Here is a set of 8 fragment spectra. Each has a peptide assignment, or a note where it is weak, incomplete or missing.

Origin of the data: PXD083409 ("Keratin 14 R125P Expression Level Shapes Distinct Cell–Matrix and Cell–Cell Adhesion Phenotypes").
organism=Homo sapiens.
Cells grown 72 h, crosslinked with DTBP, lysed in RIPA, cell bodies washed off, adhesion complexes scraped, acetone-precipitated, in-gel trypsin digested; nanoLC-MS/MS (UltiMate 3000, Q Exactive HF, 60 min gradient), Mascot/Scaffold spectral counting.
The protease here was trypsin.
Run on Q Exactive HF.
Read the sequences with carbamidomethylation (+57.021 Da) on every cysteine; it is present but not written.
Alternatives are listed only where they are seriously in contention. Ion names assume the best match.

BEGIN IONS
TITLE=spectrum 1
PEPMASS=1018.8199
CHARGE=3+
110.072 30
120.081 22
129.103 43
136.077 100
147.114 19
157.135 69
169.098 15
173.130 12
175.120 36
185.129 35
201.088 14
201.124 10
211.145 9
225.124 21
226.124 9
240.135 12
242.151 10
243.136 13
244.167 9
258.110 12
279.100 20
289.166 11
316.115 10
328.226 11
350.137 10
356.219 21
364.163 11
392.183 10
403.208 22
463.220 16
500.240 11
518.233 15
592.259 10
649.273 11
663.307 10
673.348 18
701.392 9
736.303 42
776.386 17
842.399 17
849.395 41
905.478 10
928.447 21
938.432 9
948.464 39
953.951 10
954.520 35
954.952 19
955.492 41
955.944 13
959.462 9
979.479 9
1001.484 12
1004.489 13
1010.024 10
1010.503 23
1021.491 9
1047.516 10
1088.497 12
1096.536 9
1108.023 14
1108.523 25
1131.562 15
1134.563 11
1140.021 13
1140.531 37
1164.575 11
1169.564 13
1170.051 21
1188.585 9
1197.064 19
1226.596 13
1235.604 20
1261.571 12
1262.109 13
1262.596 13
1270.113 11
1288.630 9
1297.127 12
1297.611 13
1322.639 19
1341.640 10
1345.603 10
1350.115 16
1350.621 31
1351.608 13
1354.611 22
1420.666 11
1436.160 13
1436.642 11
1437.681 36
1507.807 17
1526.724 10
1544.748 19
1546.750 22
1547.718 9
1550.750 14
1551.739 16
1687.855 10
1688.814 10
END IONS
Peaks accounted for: 175.120 (y1+); 289.166 (y2+); 403.208 (y3+); 518.233 (y4+); 649.273 (y5+); 736.303 (y6+); 849.395 (y7+); 948.464 (y8+); 1047.516 (y9+); 1134.563 (y10+); 1235.604 (y11+); 1350.621 (y12+); 1437.681 (y13+); 1550.750 (y14+); 1140.021 (y20++); 185.129 (b2+); 463.220 (b4+); 663.307 (b6+); 776.386 (b7+); 1108.023 (y20-CH4SO++); 1345.603 (y24-NH3++); 157.135 (a2+); 316.115 (internal DAE); 350.137 (internal YDA); 392.183 (internal LYD); 110.072 (Imm-H); 136.077 (Imm-Y); 1108.523 (y20-CH4SO++ isotope)
Likeliest peptide: ALYDAELSQM[Oxidation]QTHISDTSVVLSMDNNR (unlikely, 35%)

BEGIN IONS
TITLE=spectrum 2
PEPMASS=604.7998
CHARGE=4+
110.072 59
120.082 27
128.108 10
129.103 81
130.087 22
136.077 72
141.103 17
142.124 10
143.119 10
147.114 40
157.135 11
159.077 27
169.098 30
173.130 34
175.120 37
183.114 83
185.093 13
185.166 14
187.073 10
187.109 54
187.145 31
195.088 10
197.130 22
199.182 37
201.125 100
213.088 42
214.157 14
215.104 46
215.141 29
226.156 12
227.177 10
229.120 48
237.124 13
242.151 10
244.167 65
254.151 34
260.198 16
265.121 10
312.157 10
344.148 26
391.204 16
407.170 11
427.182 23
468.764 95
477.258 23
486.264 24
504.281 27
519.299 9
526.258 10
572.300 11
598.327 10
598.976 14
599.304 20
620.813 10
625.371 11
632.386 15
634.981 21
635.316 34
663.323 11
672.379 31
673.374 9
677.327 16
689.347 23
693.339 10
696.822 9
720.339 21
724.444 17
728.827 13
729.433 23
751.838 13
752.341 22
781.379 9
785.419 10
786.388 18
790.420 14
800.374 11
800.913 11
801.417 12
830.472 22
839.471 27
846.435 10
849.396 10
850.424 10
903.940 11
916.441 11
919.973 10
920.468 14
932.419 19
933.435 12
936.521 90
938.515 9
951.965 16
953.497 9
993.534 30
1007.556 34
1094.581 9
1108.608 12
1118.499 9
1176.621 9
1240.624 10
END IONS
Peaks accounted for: 147.114 (y1+); 244.167 (y2+); 391.204 (y3+); 519.299 (y4+); 632.386 (y5+); 486.264 (y7++); 1240.624 (y10+); 620.813 (y10++); 689.347 (y11++); 951.965 (y16++); 634.981 (y16+++); 215.104 (b2+); 129.103 (y1-H2O+); 130.087 (y1-NH3+); 226.156 (y2-H2O+); 1176.621 (y10-CH4SO+); 919.973 (y16-CH4SO++); 187.109 (a2+); 110.072 (Imm-H); 635.316 (y16+++ isotope); 920.468 (y16-CH4SO++ isotope)
Likeliest peptide: VDIDAPDVDVHGPDW[Oxidation]HLKM[Oxidation]PK (possible, 60%); or VDIDAPDVDVHGPDWH[Oxidation]LKM[Oxidation]PK (unlikely, 15%)

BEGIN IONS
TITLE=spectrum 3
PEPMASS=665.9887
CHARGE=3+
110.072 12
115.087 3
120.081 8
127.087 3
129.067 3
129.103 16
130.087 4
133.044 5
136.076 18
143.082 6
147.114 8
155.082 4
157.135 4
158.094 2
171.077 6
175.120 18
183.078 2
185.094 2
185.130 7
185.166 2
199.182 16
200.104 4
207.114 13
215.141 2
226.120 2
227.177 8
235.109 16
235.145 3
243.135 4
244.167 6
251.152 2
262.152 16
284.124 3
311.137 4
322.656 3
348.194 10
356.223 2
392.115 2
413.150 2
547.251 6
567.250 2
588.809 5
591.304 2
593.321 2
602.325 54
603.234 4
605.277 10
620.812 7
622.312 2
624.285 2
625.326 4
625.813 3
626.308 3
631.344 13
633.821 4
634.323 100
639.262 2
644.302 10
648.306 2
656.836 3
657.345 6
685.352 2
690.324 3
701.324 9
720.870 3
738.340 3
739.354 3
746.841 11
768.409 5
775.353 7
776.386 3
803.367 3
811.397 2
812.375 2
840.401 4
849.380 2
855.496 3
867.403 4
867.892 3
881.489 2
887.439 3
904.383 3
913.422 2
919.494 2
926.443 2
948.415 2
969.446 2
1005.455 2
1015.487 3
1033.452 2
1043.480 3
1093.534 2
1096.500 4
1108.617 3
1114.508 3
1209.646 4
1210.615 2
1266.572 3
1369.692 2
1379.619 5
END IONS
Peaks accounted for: 175.120 (y1+); 262.152 (y2+); 547.251 (y5+); 644.302 (y6+); 322.656 (y6++); 701.324 (y7+); 926.443 (y9+); 1096.500 (y11+); 605.277 (y12++); 1266.572 (y13+); 1379.619 (y14+); 690.324 (y14++); 746.841 (y15++); 775.353 (y16++); 235.109 (b2+); 348.194 (b3+); 158.094 (y1-NH3+); 207.114 (a2+); 284.124 (internal GP[Oxidation]P[Oxidation]); 120.081 (Imm-F)
Likeliest peptide: SFIVGP[Oxidation]P[Oxidation]GP[Oxidation]P[Oxidation]GPQGPP[Oxidation]GDSR (likely, 75%)

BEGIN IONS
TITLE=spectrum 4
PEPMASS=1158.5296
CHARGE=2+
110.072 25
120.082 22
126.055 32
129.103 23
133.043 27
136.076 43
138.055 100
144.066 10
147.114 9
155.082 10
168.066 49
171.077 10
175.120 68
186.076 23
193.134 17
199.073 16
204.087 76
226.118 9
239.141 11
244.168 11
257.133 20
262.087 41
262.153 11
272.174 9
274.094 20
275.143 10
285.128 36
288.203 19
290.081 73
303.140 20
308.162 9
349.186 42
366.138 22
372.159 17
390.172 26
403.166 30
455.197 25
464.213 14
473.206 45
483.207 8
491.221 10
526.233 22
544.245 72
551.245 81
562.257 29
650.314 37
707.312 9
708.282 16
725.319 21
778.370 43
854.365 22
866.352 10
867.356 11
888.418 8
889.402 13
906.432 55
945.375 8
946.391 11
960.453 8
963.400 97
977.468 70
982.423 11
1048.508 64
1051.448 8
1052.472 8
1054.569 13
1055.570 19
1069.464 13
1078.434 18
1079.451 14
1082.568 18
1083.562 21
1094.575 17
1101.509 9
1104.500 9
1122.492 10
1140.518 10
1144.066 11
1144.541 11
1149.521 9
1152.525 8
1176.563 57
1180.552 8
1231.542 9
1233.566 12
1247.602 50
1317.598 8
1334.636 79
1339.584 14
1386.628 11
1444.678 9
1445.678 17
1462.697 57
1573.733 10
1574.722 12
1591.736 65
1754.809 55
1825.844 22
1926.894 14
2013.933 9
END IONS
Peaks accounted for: 175.120 (y1+); 262.153 (y2+); 349.186 (y3+); 464.213 (y4+); 551.245 (y5+); 650.314 (y6+); 778.370 (y7+); 906.432 (y8+); 977.468 (y9+); 1048.508 (y10+); 1176.563 (y11+); 1247.602 (y12+); 1334.636 (y13+); 1462.697 (y14+); 1591.736 (y15+); 1754.809 (y16+); 1825.844 (y17+); 1926.894 (y18+); 2013.933 (y19+); 303.140 (b2+); 390.172 (b3+); 491.221 (b4+); 562.257 (b5+); 725.319 (b6+); 854.365 (b7+); 982.423 (b8+); 1069.464 (b9+); 1339.584 (b12+); 888.418 (y8-H2O+); 889.402 (y8-NH3+); 960.453 (y9-NH3+); 1317.598 (y13-NH3+); 1444.678 (y14-H2O+); 1445.678 (y14-NH3+); 1573.733 (y15-H2O+); 1574.722 (y15-NH3+); 239.141 (b2-CH4SO+); 285.128 (b2-H2O+); 372.159 (b3-H2O+); 473.206 (b4-H2O+); 544.245 (b5-H2O+); 707.312 (b6-H2O+); 1051.448 (b9-H2O+); 1122.492 (b10-H2O+); 275.143 (a2+); 1149.521 (p-H2O++); 136.076 (Imm-Y)
Likeliest peptide: [Acetyl]-M[Oxidation]LSTAYEQSAQAAQQVSDSSR (possible, 40%)

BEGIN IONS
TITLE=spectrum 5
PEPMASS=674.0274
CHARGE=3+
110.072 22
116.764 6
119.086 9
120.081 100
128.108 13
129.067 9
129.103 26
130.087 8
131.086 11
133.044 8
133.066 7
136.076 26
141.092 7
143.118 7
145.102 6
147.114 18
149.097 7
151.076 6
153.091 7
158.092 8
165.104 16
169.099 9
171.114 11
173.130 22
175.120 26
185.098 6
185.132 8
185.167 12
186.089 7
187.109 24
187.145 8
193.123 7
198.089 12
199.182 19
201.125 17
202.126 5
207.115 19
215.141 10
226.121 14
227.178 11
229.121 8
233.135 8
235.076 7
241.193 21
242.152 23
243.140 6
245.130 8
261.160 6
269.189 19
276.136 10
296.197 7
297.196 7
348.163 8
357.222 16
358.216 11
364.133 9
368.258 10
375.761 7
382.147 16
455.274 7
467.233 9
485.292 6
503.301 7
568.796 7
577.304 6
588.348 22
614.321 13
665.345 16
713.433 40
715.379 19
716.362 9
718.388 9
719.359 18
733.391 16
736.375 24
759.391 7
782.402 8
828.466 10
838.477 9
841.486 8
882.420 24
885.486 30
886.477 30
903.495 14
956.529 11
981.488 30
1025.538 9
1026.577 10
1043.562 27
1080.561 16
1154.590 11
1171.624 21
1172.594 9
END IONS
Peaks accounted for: none made
Likeliest peptide: no reliable match

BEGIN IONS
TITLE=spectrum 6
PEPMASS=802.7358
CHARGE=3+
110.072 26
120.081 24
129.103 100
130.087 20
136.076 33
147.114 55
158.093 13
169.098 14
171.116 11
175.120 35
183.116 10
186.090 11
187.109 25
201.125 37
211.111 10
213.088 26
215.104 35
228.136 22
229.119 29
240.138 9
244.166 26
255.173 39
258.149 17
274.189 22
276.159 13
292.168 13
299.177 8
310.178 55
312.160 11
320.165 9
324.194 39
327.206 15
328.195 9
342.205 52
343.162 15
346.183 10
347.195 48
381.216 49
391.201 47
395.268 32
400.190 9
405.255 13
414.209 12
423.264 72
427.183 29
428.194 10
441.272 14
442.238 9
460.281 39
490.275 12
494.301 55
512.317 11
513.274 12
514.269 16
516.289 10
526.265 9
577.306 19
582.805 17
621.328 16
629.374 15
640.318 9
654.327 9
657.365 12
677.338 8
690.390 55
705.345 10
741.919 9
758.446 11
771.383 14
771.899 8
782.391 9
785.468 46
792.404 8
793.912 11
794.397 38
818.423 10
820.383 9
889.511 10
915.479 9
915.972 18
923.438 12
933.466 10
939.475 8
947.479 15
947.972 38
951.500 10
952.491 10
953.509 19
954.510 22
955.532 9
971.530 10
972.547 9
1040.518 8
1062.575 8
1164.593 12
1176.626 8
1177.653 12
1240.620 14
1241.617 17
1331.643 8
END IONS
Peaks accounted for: 147.114 (y1+); 244.166 (y2+); 391.201 (y3+); 971.530 (y7+); 1240.620 (y10+); 947.479 (y16++); 215.104 (b2+); 328.195 (b3+); 442.238 (b4+); 513.274 (b5+); 129.103 (y1-H2O+); 130.087 (y1-NH3+); 327.206 (y3-CH4SO+); 954.510 (y7-NH3+); 1176.626 (y10-CH4SO+); 310.178 (b3-H2O+); 187.109 (a2+); 110.072 (Imm-H); 1241.617 (y10+ isotope)
Likeliest peptide: VDINAPDVDVQGPDW[Oxidation]HLKM[Oxidation]PK (unlikely, 25%); or VDINAPDVDVQGPDWH[Oxidation]LKM[Oxidation]PK (unlikely, 5%)

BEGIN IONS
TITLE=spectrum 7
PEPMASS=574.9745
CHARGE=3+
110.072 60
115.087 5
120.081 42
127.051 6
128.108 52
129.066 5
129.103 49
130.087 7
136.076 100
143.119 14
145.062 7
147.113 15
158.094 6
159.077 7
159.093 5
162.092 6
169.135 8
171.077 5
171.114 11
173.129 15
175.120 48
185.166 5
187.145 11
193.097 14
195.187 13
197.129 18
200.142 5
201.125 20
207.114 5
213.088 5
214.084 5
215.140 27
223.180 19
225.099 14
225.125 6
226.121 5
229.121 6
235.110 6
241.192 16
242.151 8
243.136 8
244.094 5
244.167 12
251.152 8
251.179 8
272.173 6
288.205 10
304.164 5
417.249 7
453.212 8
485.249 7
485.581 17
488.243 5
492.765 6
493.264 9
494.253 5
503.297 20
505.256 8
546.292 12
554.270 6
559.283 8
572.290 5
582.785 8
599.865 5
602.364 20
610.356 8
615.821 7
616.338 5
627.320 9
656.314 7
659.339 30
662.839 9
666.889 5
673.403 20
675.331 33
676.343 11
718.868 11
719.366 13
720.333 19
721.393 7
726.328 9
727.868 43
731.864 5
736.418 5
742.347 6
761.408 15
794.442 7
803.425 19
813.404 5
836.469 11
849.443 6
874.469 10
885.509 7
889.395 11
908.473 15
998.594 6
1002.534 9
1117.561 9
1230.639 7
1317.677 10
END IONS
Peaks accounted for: 175.120 (y1+); 304.164 (y2+); 417.249 (y3+); 546.292 (y4+); 675.331 (y5+); 803.425 (y6+); 874.469 (y7+); 1002.534 (y8+); 1117.561 (y9+); 559.283 (y9++); 1230.639 (y10+); 615.821 (y10++); 1317.677 (y11+); 659.339 (y11++); 727.868 (y12++); 485.581 (y12+++); 721.393 (b6+); 849.443 (b7+); 158.094 (y1-NH3+); 492.765 (y8-H2O++); 718.868 (y12-H2O++); 719.366 (y12-NH3++); 251.179 (b2-H2O+); 128.108 (a1+); 241.192 (a2+); 453.212 (internal HSLD); 110.072 (Imm-H)
Likeliest peptide: [Acetyl]-LLHSLDQAKEELER (probable, 85%)
Intensity explained: 36%
Protein match: Laminin subunit alpha-5 (LAMA5, O15230)
Order not fixed by the main ion series: L1-L2

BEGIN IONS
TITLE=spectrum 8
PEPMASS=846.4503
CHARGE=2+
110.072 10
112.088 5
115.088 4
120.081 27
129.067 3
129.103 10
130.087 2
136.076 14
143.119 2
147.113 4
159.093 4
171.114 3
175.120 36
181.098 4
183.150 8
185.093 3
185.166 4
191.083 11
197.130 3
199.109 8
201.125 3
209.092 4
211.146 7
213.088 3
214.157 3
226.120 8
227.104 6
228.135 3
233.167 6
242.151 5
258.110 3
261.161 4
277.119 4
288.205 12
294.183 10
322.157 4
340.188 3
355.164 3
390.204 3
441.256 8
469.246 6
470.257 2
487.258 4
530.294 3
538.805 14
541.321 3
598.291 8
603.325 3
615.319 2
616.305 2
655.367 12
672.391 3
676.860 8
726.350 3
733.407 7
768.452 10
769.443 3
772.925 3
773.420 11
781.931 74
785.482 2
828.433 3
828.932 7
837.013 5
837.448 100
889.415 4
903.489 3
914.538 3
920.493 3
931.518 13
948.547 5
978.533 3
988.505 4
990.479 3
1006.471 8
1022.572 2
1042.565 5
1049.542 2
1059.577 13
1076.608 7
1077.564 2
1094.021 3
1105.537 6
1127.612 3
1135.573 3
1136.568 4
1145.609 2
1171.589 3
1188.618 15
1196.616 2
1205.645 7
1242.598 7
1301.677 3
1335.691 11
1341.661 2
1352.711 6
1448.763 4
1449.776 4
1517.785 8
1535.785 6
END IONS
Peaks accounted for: 175.120 (y1+); 672.391 (y5+); 785.482 (y6+); 948.547 (y7+); 1076.608 (y8+); 538.805 (y8++); 1205.645 (y9+); 603.325 (y9++); 1352.711 (y10+); 676.860 (y10++); 733.407 (y11++); 781.931 (y12++); 227.104 (b2+); 340.188 (b3+); 487.258 (b4+); 616.305 (b5+); 1517.785 (b12+); 541.321 (y4-NH3+); 655.367 (y5-NH3+); 768.452 (y6-NH3+); 931.518 (y7-NH3+); 1059.577 (y8-NH3+); 530.294 (y8-NH3++); 1188.618 (y9-NH3+); 1335.691 (y10-NH3+); 1448.763 (y11-NH3+); 772.925 (y12-H2O++); 773.420 (y12-NH3++); 209.092 (b2-H2O+); 469.246 (b4-H2O+); 598.291 (b5-H2O+); 726.350 (b6-H2O+); 889.415 (b7-H2O+); 199.109 (a2+); 837.448 (p-H2O++); 183.150 (internal PL-CO); 211.146 (internal PL); 228.135 (internal IN); 233.167 (internal LF-CO); 258.110 (internal EQ); 261.161 (internal LF); 277.119 (internal FE); 390.204 (internal LFE); 615.319 (internal PLFEQ); 112.088 (Imm-R-NH3); 120.081 (Imm-F); 136.076 (Imm-Y); 1449.776 (y11-NH3+ isotope)
Likeliest peptide: EPLFEQYINNLRR (confident, 99%)
Intensity explained: 69%
Order not fixed by the main ion series: N9-R12